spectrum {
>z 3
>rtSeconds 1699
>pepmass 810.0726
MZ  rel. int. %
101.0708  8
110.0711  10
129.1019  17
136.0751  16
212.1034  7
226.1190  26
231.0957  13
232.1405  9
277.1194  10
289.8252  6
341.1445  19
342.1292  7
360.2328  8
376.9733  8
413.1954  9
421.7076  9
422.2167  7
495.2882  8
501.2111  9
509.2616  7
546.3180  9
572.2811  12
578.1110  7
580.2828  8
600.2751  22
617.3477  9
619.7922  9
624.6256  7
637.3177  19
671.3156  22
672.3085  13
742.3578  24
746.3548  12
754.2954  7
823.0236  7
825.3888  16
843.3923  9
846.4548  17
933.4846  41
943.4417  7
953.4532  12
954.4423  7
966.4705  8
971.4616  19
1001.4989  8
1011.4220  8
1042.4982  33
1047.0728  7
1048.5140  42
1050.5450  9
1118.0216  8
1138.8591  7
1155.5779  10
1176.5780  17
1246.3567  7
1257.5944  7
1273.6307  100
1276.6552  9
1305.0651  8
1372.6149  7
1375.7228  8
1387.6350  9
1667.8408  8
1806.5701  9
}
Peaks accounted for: y12 (1273.6307) | y10 (1048.5140) | y9 (933.4846) | b10 (1042.4982) | int. PQ (226.1190) | b7 (742.3578) | b6 (671.3156) | b5 (600.2751) | int. PQD (341.1445) | b9 (971.4616) | y12 2+ (637.3177) | y8 (846.4548) | y11 (1176.5780) | immonium Y (136.0751) | b8-H2O (825.3888) | b9-H2O (953.4532) | a5 (572.2811) | immonium H (110.0711) | b11 (1155.5779) | b4 (501.2111) | y5 (617.3477) | b8-H2O 2+ (413.1954) | y4 (546.3180) | y2 (232.1405) | b8 (843.3923) | y11-NH3 2+ (580.2828) | y3 (360.2328) | immonium Q (101.0708) | b9-NH3 (954.4423)
Peptide matches:
- YAEHVAATQALPQDSGTAAWKGR [very strong]
Formula: C106H162N32O34 | Theoretical neutral mass: 2427.1931 Da | Precursor mass error: +1.2 ppm | Explained intensity: 66% | Backbone bonds with an ion: 16 of 22 | Residues the ladder does not order: Y1-H4, G16-A18, G22-R23

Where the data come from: Conditions of this sample: run type: standard. Fragmentation by HCD. Sample: chemically synthesised peptides.